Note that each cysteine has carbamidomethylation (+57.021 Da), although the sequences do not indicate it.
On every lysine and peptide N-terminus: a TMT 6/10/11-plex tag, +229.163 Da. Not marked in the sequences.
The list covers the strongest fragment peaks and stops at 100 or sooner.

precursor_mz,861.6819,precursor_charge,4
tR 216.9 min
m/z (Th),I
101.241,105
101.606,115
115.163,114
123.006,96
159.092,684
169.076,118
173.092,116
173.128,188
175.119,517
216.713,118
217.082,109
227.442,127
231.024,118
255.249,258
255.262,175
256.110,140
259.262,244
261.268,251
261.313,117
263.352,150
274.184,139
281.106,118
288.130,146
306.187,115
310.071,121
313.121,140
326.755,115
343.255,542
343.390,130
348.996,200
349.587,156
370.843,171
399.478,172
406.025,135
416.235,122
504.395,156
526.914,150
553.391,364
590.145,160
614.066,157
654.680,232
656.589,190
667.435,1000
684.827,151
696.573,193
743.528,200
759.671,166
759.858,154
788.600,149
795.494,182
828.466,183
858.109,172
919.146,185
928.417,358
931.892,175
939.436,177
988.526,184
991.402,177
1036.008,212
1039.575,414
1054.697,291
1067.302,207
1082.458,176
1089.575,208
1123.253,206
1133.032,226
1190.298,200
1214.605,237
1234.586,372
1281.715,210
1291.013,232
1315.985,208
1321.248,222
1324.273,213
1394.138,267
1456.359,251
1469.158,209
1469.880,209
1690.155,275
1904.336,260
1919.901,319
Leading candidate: IPINWADLGVTAASTSIESGATMMTAEASYR
Estimated confidence: uncertain
Measured neutral mass: 3442.698 Da
Peak annotations:
imm W 159.09
y1 175.12
b1 343.26
b3 553.39
b4 667.44
y8 928.42
b7 1039.58

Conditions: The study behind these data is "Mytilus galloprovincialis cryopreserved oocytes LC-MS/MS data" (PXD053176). Organism of origin: Mytilus galloprovincialis. Experimental condition: material: oocytes; multiplexed conditions: seawater control, DMSO 1.5 M, ethylene glycol 1.5 M, each cryoprotectant with flash freezing or monitored slow freezing; fraction: 6. Digested with trypsin. Data were collected on LTQ Orbitrap Elite.